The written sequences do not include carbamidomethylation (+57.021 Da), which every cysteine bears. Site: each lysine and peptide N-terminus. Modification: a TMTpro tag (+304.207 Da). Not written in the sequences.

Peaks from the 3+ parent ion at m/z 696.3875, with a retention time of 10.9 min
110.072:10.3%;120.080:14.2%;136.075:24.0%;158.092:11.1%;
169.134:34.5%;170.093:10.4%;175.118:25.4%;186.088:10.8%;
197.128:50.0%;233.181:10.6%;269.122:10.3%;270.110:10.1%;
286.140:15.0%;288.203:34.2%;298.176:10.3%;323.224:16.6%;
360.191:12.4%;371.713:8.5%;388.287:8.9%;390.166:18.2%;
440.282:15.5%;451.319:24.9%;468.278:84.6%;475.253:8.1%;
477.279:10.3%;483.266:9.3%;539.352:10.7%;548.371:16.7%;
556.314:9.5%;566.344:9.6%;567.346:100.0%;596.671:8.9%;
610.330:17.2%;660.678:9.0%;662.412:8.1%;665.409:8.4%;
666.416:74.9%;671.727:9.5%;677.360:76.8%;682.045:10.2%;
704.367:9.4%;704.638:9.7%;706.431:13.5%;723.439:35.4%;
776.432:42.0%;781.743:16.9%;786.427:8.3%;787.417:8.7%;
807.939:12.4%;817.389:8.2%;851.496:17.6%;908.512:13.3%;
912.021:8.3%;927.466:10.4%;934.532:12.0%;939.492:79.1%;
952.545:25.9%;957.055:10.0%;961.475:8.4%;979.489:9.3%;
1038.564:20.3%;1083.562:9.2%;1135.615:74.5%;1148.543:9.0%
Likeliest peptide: YVVGQTPVYVPYEIR [99%]
Elemental formula: C93[13C]7H152N20[15N]2O26
Theoretical neutral mass: 2086.1424 Da
Precursor mass error: -0.8 ppm
Protein's organism: Homo sapiens
Observed mass: 2086.141 Da
Stretches of unproven order: P11-E13
Peaks accounted for: {"136.08": "Y immonium", "158.09": "y1-17", "169.13": "int PV-28", "175.12": "y1", "186.09": "int GQ", "197.13": "int PV", "288.20": "y2", "298.18": "int TPV", "360.19": "int PVY", "390.17": "int PYE", "440.28": "a1", "468.28": "b1", "539.35": "a2", "556.31": "int PVYVP", "567.35": "b2", "666.42": "b3", "677.36": "y5", "723.44": "b4", "776.43": "y6", "851.50": "b5", "934.53": "b6-18", "939.49": "y7", "952.55": "b6", "1038.56": "y8", "1135.62": "y9"}

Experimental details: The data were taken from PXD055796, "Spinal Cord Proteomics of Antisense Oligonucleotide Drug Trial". organism=Homo sapiens. Recorded for this sample: run type: fraction series; material: spinal cord tissue; extract: high-pH reversed-phase peptide fraction; fraction: 06. The enzyme used for digestion was trypsin. Instrument: Orbitrap Astral; fragmentation: HCD.